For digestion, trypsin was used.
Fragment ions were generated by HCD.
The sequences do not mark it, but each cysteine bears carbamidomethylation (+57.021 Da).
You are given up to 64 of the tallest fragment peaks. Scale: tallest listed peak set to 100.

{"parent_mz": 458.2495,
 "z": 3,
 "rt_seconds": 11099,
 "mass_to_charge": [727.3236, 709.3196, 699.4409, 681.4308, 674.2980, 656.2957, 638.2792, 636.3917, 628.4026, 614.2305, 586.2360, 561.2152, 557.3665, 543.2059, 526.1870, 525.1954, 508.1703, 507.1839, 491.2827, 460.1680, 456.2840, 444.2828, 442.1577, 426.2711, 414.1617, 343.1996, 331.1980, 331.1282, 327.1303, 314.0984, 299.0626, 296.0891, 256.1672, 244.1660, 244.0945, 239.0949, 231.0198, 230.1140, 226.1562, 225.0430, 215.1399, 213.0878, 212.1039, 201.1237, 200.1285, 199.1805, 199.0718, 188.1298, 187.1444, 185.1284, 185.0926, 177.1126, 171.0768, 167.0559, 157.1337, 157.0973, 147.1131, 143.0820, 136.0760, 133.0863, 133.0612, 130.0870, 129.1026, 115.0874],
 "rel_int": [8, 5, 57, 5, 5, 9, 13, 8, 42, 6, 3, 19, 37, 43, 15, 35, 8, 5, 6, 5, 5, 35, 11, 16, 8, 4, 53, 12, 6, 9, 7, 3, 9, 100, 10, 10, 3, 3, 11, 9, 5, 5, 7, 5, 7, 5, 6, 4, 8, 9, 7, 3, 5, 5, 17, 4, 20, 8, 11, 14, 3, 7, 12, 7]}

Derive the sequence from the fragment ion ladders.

The neutral mass is 1371.727 Da for the 3+ precursor at m/z 458.2495.

Reading from the C-terminal end, the y series starts at water plus a proton (19.018):
y1 147.1131: +128.0953 = K
y2 244.1660: +97.0529 = P
y3 331.1980: +87.0320 = S
y4 444.2828: +113.0848 = L/I
y5 557.3665: +113.0837 = L/I
y6 628.4026: +71.0361 = A
y7 699.4409: +71.0383 = A
MH+ exceeds the last y ion by 673.29, corresponding to unidentified residues

b series, reading in from the N-terminus, initial value a proton (1.007):
b? 460.1680: +459.1607 = unidentified residues
b? 561.2152: +101.0472 = T
b? 674.2980: +113.0828 = L/I

So far the sequence reads [459.1607]TLAALLSPK, with masses in place of the unread parts. Leu and Ile weigh the same, so both are written L.

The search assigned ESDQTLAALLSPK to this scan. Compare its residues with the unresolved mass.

ESDQ accounts for the 459.1607 gap (calc. 459.160).
The peptide's calculated mass is 1371.725 Da.

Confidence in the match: 99%
Identified fragments: 115.0874 -> int(AA-CO), 129.1026 -> y1-H2O, 130.0870 -> y1-NH3, 143.0820 -> int(AA), 147.1131 -> y1, 157.0973 -> y3-H2O++, 157.1337 -> int(LA-CO), 185.0926 -> int(SP), 185.1284 -> int(LA), 187.1444 -> int(TL-CO), 199.0718 -> b2-H2O, 201.1237 -> int(LS), 212.1039 -> int(QT-H2O), 215.1399 -> int(TL), 226.1562 -> y2-H2O, 230.1140 -> int(QT), 244.0945 -> int(DQ), 244.1660 -> y2, 256.1672 -> int(LAA), 314.0984 -> b3-H2O, 331.1282 -> int(SDQ), 331.1980 -> y3, 343.1996 -> int(QTL), 426.2711 -> y4-H2O, 442.1577 -> b4-H2O, 444.2828 -> y4, 460.1680 -> b4, 543.2059 -> b5-H2O, 557.3665 -> y5, 561.2152 -> b5, 628.4026 -> y6, 656.2957 -> b6-H2O, 674.2980 -> b6, 681.4308 -> y7-H2O, 699.4409 -> y7, 727.3236 -> b7-H2O